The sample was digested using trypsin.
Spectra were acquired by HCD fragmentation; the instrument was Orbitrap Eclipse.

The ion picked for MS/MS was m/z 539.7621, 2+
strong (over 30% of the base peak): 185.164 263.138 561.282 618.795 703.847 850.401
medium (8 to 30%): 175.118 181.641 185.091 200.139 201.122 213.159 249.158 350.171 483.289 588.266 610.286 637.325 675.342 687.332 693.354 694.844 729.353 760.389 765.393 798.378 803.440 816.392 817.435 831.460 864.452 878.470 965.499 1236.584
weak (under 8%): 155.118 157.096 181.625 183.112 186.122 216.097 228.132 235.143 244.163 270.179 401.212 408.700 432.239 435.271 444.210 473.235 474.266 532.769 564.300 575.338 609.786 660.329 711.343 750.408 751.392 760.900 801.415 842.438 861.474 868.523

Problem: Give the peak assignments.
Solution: y2 (263.138) | y3 (350.171) | b2 (186.122) | b4 (444.210) | b6 (729.353) | b7 (816.392) | b7^2+ (408.700) | b6-18 (711.343) | b7-18 (798.378)

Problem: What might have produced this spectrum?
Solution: GKEEWVSPF (highly likely)

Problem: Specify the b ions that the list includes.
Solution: b2, b4, b6 and b7.

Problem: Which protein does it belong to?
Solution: Uncharacterized protein YGR130C (YGR130C, P53278), residues 49 to 57.

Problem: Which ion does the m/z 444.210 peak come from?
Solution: m/z 444.210 is identified as b4, representing the first 4 residues (GKEE), charge 1+.

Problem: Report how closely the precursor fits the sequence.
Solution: theoretical_mz=539.7638; error=-3.2 ppm.